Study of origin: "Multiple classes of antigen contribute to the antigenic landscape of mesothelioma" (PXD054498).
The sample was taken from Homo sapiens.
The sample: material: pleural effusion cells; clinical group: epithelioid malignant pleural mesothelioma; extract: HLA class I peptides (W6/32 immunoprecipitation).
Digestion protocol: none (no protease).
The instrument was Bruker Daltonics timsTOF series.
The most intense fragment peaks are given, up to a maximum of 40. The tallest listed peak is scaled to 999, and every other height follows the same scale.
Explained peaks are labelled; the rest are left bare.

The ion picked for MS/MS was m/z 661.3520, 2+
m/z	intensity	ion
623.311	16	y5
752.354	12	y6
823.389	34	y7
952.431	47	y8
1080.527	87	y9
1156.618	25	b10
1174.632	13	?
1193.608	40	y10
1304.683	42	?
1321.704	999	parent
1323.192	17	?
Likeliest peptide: KLKEAETRAEF
Confidence: confident
Other contenders: none
PTMs: none
Formula: C58H96N16O19
Monoisotopic mass: 1320.7038 Da
Precursor mass error: -10.8 ppm
Intensity explained: 95%
Bond coverage: 7 of 10
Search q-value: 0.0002
Neutral mass: 1320.689 Da